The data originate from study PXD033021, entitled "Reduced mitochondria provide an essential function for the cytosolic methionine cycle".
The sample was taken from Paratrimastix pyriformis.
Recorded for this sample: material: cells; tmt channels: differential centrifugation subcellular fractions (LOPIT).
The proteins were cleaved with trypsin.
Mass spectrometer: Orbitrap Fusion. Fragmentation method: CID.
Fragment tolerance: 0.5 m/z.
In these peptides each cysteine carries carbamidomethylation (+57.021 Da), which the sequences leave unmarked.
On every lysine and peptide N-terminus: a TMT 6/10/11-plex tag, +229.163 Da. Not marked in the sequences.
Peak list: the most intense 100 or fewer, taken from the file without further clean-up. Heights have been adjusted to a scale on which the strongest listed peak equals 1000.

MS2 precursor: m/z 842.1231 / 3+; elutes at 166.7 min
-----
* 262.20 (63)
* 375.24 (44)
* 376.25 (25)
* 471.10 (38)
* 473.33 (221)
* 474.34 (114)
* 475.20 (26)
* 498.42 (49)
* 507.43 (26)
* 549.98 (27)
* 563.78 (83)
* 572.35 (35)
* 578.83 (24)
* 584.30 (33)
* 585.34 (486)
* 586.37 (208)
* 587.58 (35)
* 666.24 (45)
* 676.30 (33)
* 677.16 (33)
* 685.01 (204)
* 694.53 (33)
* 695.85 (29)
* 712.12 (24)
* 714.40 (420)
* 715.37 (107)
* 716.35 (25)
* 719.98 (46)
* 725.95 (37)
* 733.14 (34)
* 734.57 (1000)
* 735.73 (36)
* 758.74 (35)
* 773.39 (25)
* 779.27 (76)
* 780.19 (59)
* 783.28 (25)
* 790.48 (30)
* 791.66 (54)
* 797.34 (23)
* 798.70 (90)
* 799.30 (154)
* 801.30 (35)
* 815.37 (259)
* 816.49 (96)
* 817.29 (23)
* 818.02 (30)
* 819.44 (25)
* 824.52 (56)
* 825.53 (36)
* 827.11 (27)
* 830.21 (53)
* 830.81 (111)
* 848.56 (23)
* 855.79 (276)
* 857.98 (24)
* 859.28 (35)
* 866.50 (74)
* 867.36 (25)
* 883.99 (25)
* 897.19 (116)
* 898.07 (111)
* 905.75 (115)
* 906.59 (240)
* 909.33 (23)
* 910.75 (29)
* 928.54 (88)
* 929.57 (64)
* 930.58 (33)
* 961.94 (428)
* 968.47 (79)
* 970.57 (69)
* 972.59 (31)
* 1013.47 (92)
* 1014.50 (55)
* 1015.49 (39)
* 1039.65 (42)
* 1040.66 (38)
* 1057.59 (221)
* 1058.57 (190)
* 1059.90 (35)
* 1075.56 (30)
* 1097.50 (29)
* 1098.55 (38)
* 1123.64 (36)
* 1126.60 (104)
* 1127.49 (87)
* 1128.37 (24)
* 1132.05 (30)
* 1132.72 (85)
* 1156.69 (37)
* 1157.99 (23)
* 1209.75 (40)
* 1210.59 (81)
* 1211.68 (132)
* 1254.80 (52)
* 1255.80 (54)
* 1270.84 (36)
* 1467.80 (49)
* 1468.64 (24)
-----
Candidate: YDSALSFIQNVELTEPILSR
Estimated confidence: almost certain
Modified residues: only the fixed ones
Formula: C111[13C]4H183N26[15N]O36
Bond coverage: 12 of 19
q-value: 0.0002
From protein: DNA replication licensing factor MCM2 (PAPYR_1114, A0ABQ8UVI4)
Protein's organism: Paratrimastix pyriformis
Order not shown by the fragments: Y1-A4, L5-S6, Q9-N10, P16-I17, S19-R20
Peak identities:
y2	262.20
y3	375.24
b8²⁺	563.78
y10²⁺	578.83
y5	585.34
y5 isotope	586.37
b4	666.24
b10²⁺	685.01
y6	714.40
y6 isotope	715.37
b11²⁺	734.57
b12²⁺	799.30
y7	815.37
y7 isotope	816.49
b13²⁺	855.79
b6	866.50
b6 isotope	867.36
b14-H2O²⁺	897.19
y8	928.54
y8 isotope	929.57
b15-H2O²⁺	961.94
b15²⁺	970.57
b7	1013.47
b7 isotope	1014.50
y9	1057.59
b17²⁺	1075.56
b8	1126.60
b8 isotope	1127.49
b18²⁺	1132.05
y10	1156.69
b11	1467.80
b11 isotope	1468.64